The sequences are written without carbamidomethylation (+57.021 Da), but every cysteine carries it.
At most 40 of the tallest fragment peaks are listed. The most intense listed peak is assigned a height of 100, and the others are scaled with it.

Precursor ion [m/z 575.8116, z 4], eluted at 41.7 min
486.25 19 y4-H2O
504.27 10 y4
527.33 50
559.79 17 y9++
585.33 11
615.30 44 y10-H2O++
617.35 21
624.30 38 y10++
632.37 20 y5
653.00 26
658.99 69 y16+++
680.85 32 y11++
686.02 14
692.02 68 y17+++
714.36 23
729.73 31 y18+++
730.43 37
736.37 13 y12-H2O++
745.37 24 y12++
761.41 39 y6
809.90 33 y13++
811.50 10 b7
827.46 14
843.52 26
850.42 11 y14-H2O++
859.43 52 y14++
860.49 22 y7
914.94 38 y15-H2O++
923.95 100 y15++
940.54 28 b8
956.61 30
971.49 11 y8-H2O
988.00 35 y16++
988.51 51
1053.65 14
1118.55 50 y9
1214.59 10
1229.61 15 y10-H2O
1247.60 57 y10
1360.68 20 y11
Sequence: IIVKEVEEIEEEVEKEVEK [99%]
Cleavages seen: 14 of 18
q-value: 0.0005

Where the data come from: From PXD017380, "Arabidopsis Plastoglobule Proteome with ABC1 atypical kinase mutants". Species: Arabidopsis thaliana. Sample conditions: strain: Col-0; time: 2.5 weeks growth; medium: soil, 16 hour photoperiod. Digestion was done with trypsin. Mass spectrometer: Q Exactive.